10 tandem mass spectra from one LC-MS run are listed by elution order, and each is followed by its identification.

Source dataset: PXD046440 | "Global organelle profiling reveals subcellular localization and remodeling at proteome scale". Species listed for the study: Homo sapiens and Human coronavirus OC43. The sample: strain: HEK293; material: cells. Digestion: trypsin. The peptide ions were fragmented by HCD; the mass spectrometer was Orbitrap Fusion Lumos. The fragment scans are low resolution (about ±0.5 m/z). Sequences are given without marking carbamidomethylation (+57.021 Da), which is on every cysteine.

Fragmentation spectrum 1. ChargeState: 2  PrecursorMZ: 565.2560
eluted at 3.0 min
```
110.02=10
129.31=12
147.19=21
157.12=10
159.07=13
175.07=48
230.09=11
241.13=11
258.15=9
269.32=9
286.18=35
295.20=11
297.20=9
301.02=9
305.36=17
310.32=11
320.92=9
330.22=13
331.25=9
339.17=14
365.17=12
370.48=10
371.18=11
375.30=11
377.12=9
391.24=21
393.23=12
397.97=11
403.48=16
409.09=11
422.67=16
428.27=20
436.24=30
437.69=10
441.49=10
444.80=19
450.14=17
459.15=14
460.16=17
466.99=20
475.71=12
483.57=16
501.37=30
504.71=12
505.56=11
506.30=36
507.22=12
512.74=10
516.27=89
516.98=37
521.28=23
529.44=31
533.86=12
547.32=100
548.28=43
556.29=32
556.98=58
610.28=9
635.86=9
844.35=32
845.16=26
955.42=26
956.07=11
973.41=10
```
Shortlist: {"REPPEGCER": "very likely"}
Formula: C44H72N16O17S
Precursor mass error: -0.7 ppm
Explained intensity: 20%
Assigned peaks: 175.07 y1 +R, 521.28 y4 +GCE, 844.35 y7 +PPE, 422.67 y7²⁺, 973.41 y8 +E, 286.18 b2 +RE, 955.42 b8, 157.12 y1-H2O, 365.17 b3-H2O, 258.15 a2, 556.29 precursor-H2O²⁺

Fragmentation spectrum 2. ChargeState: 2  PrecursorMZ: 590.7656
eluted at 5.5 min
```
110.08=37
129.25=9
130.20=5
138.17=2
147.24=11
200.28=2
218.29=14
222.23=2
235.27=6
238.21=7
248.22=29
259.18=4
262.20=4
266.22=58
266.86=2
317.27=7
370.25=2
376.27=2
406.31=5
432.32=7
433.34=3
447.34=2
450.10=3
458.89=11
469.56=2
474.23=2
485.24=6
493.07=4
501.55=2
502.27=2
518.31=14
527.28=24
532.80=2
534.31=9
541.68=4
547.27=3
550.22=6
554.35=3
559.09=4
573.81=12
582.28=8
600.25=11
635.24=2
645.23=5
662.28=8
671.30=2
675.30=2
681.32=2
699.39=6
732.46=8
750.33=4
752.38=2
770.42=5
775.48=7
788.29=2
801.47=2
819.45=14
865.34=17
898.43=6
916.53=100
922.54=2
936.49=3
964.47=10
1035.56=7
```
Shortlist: {"SGNM(+15.99)IQSANDK": "very likely"}
Formula: C45H77N15O20S
Precursor mass error: -2.0 ppm
Explained intensity: 12%
Species: Homo sapiens
Assigned peaks: 147.24 y1 +K, 262.20 y2 +D, 376.27 y3 +N, 447.34 y4 +A, 534.31 y5 +S, 662.28 y6 +Q, 775.48 y7 +I, 547.27 y10²⁺ +GNM(+15.99), 259.18 b3 +SGN, 406.31 b4 +M(+15.99), 129.25 y1-H2O, 502.27 b5-NH3, 788.29 b8-NH3

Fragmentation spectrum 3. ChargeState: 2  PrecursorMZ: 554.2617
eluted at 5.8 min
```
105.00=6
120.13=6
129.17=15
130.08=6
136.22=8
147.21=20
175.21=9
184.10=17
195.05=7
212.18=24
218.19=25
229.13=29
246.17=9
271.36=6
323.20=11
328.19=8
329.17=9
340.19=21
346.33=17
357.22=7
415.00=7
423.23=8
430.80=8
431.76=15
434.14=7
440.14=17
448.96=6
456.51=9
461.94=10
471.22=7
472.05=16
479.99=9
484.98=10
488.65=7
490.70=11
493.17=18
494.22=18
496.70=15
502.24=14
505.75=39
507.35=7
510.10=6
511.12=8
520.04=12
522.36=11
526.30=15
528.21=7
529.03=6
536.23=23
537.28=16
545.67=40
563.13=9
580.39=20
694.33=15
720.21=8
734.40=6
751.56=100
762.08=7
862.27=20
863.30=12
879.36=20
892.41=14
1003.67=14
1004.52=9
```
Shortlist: {"NNQGNSFQAK": "near certain"}
Formula: C45H70N16O17
Precursor mass error: -1.5 ppm
Explained intensity: 45%
Species: Homo sapiens
Assigned peaks: 147.21 y1 +K, 218.19 y2 +A, 346.33 y3 +Q, 493.17 y4 +F, 580.39 y5 +S, 694.33 y6 +N, 751.56 y7 +G, 879.36 y8 +Q, 229.13 b2 +NN, 357.22 b3 +Q, 528.21 b5 +GN, 129.17 y1-H2O, 328.19 y3-H2O, 212.18 b2-NH3, 340.19 b3-NH3, 510.10 b5-H2O, 511.12 b5-NH3, 329.17 a3, 545.67 precursor-H2O²⁺, 120.13 imm F

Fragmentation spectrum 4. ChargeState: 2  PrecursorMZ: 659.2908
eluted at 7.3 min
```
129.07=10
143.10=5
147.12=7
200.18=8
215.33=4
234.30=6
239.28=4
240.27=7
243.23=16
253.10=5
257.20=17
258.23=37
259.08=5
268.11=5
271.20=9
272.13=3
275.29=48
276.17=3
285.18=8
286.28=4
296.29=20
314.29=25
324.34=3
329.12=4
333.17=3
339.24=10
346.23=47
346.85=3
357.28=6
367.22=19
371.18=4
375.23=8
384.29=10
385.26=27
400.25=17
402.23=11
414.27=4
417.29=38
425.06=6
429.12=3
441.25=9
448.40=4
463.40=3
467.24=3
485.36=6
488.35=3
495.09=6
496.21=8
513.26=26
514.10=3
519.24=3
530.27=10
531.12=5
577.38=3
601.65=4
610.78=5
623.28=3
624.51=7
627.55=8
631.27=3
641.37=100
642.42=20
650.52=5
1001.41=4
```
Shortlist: {"DHAEM(+15.99)QAAVDSK": "very likely"}
Formula: C52H84N16O22S
Precursor mass error: +0.3 ppm
Explained intensity: 7%
Species: Homo sapiens
Assigned peaks: 147.12 y1 +K, 234.30 y2 +S, 448.40 y4 +VD, 519.24 y5 +A, 253.10 b2 +DH, 400.25 b7²⁺, 129.07 y1-H2O

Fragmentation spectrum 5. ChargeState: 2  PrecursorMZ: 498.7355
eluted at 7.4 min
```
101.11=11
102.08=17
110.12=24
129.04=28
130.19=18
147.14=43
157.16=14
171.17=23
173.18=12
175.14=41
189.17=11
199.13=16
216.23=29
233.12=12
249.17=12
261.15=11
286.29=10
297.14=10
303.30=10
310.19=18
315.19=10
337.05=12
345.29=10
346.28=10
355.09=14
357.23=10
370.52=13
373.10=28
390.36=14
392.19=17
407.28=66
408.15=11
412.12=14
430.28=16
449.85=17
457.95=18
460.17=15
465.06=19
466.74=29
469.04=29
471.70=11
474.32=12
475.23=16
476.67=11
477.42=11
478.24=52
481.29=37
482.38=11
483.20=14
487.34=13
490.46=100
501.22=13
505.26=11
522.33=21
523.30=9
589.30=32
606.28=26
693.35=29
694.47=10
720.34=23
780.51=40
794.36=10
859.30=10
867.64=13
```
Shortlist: {"ESSSQAPYK": "near certain"}
Formula: C42H65N11O17
Precursor mass error: +0.5 ppm
Explained intensity: 32%
Species: Homo sapiens
Assigned peaks: 147.14 y1 +K, 310.19 y2 +Y, 407.28 y3 +P, 478.24 y4 +A, 606.28 y5 +Q, 693.35 y6 +S, 780.51 y7 +S, 589.30 y5-NH3, 199.13 b2-H2O, 373.10 b4-H2O, 501.22 b5-H2O, 102.08 a1, 189.17 a2, 408.15 y3 13C, 694.47 y6 13C

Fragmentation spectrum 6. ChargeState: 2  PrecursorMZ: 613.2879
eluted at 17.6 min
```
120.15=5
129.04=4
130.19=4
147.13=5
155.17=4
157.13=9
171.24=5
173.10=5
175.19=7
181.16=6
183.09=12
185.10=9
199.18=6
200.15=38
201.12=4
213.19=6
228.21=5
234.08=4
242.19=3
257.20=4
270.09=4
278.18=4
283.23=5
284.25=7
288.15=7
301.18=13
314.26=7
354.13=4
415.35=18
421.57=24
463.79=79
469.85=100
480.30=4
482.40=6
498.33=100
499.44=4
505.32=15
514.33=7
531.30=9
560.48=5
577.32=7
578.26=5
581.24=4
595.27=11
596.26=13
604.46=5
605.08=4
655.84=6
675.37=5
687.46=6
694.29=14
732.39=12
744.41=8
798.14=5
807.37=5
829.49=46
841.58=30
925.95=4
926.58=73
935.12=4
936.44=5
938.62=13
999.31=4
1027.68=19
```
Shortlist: {"DGDPPGPIDNTK": "near certain"}
Formula: C51H80N14O21
Precursor mass error: -0.8 ppm
Explained intensity: 25%
Species: Homo sapiens
Assigned peaks: 147.13 y1 +K, 687.46 y6, 744.41 y7 +G, 841.58 y8 +P, 421.57 y8²⁺, 938.62 y9 +P, 469.85 y9²⁺, 173.10 b2 +DG, 288.15 b3 +D, 482.40 b5 +PP, 155.17 b2-H2O, 270.09 b3-H2O, 604.46 precursor-H2O²⁺

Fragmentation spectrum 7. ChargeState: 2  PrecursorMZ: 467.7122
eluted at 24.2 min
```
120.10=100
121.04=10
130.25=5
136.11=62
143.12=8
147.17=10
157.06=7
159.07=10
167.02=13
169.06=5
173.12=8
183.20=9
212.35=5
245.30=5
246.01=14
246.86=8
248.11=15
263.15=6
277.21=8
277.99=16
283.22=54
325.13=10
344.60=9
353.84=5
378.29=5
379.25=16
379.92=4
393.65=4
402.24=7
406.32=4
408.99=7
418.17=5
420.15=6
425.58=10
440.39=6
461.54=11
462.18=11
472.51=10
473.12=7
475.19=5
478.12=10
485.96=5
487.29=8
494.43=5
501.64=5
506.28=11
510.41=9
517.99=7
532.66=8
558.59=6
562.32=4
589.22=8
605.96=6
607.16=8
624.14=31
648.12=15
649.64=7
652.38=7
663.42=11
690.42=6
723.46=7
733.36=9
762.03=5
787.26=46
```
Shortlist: {"FYNMMTK": "near certain"}
Formula: C42H63N9O11S2
Precursor mass error: +1.1 ppm
Explained intensity: 33%
Species: Homo sapiens
Assigned peaks: 147.17 y1 +K, 248.11 y2 +T, 379.25 y3 +M, 510.41 y4 +M, 624.14 y5 +N, 787.26 y6 +Y, 607.16 y5-NH3, 283.22 a2, 136.11 imm Y

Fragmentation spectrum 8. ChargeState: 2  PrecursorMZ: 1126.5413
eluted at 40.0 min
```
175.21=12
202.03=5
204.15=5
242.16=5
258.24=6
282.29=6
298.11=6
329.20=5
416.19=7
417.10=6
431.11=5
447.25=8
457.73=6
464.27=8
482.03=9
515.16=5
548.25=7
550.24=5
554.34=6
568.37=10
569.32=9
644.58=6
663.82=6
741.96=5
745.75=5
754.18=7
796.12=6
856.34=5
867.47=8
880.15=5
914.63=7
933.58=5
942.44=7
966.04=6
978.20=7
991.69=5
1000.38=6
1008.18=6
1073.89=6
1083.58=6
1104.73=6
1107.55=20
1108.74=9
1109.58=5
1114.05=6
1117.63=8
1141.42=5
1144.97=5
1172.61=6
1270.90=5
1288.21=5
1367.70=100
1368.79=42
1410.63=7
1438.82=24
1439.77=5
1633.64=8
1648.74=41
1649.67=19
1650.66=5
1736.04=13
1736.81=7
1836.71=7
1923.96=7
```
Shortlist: {"QLSSTSPLAPYPTSQMVSSDR": "near certain"}
Formula: C95H154N26O35S
Precursor mass error: -4.9 ppm
Explained intensity: 57%
Species: Homo sapiens
Assigned peaks: 175.21 y1 +R, 464.27 y4 +SSD, 1107.55 y10, 554.34 y10²⁺, 1367.70 y12 +PY, 1438.82 y13 +A, 1648.74 y15 +PL, 1736.04 y16 +S, 1923.96 y18 +ST, 242.16 b2 +QL, 329.20 b3 +S, 416.19 b4 +S, 447.25 y4-NH3, 867.47 b9-H2O, 1117.63 precursor-H2O²⁺, 1108.74 y10 13C, 1368.79 y12 13C, 1439.77 y13 13C, 1649.67 y15 13C

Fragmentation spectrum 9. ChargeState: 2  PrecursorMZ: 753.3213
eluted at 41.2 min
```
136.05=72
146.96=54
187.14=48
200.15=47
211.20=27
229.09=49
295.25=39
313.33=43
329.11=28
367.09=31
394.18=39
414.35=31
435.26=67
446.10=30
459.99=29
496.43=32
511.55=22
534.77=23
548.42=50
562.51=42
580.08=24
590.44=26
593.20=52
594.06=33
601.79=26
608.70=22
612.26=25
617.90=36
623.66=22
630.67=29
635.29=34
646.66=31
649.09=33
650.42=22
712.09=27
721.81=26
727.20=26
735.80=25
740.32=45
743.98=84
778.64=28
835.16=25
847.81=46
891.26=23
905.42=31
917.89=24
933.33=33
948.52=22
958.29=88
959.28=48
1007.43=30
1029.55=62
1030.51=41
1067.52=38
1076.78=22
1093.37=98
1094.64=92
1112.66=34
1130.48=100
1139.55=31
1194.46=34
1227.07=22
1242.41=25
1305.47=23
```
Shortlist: {"NNM(+15.99)TASMFDLSMK": "near certain"}
Formula: C61H100N16O22S3
Precursor mass error: -5.3 ppm
Explained intensity: 31%
Assigned peaks: 146.96 y1 +K, 593.20 y5, 740.32 y6 +F, 958.29 y8 +SM, 1029.55 y9 +A, 1130.48 y10 +T, 229.09 b2 +NN, 548.42 b5 +M(+15.99)TA, 635.29 b6 +S, 211.20 b2-H2O, 459.99 b4-NH3, 743.98 precursor-H2O²⁺, 959.28 y8 13C, 1030.51 y9 13C

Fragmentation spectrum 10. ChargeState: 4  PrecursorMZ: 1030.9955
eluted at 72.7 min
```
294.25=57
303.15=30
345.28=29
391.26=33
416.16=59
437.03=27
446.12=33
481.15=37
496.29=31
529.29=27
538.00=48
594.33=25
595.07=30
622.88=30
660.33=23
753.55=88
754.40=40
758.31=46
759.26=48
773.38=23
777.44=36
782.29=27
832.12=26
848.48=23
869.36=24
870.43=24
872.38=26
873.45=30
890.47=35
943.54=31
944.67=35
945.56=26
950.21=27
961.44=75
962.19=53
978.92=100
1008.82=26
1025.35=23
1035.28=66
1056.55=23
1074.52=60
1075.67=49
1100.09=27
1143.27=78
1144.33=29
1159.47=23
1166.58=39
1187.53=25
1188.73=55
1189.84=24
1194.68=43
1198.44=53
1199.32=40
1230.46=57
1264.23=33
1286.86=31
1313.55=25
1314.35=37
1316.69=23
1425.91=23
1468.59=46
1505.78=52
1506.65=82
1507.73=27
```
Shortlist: {"LPCSFATLALLGSYTIQSELGDYDPELHGVDYVSDFK": "very likely"}
Formula: C187H278N42O61S
Precursor mass error: -3.3 ppm
Explained intensity: 43%
Species: Homo sapiens
Assigned peaks: 294.25 y2 +FK, 496.29 y4 +SD, 758.31 y6 +YV, 873.45 y7 +D, 1166.58 y10 +HGV, 1505.78 y13 +PEL, 753.55 y13²⁺, 950.21 y16²⁺ +DYD, 1035.28 y18²⁺ +LG, 1143.27 y20²⁺ +SE, 1314.35 y23²⁺ +TIQ, 303.15 b5²⁺, 777.44 b7 +AT, 890.47 b8 +L, 961.44 b9 +A, 1074.52 b10 +L, 1187.53 b11 +L, 594.33 b11²⁺, 622.88 b12²⁺ +G, 872.38 b8-H2O, 1056.55 b10-H2O, 978.92 y26³⁺ or y17²⁺, 1075.67 b10 13C